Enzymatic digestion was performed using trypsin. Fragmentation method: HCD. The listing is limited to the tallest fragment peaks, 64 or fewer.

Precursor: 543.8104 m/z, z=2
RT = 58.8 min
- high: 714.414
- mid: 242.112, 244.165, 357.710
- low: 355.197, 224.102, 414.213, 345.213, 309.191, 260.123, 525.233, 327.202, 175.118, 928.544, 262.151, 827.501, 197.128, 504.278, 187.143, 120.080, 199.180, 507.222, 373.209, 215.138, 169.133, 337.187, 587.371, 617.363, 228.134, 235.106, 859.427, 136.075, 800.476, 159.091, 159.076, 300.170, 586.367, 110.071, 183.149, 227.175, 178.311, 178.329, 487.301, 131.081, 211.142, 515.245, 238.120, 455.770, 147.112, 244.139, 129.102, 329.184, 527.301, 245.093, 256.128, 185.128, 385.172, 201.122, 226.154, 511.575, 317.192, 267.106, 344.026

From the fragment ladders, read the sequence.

The precursor's neutral mass is 1085.606 Da, given m/z 543.8104 and charge 2+.

We read the y series from the C-terminus, starting from water plus a proton (19.018):
y1 175.118: +156.100 = R
y2 262.151: +87.033 = S
y4 504.278: +242.127 = a gap (could be E + L/I, or K + N, in either order)
y5 617.363: +113.085 = L/I
y6 714.414: +97.051 = P
y7 827.501: +113.087 = L/I
y8 928.544: +101.043 = T
Spacing between the final y ion and MH+: 158.07 = a gap (could be A + S, or G + T, in either order)

Take a proton (1.007) as the start and read the b series from the N-terminus:
b2 159.076: +158.069 = a gap (could be A + S, or G + T, in either order)
b3 260.123: +101.047 = T
b4 373.209: +113.086 = L/I

From these steps alone: {158.069}TLPL{242.127}SR. L stands for leucine or isoleucine, which have the same mass.

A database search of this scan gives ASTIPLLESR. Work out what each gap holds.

AS weighs 158.069, for the gap of 158.069.
LE weighs 242.127, for the gap of 242.127.
The peptide's calculated mass is 1085.608 Da.

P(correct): 99%
Fragment matches:
- a2, 131.081
- b2, 159.076
- y1, 175.118
- int. IP-CO, 183.149
- int. TI-CO, 187.143
- int. TI-H2O, 197.128
- int. LL-CO, 199.180
- int. IP, 211.142
- int. TI, 215.138
- int. LL, 227.175
- b3-H2O, 242.112
- y2-H2O, 244.139
- b3, 260.123
- y2, 262.151
- a4, 345.213
- b4-H2O, 355.197
- y6^2, 357.710
- b4, 373.209
- y8-H2O^2, 455.770
- y4, 504.278
- y5, 617.363
- y6, 714.414
- y7, 827.501
- y8, 928.544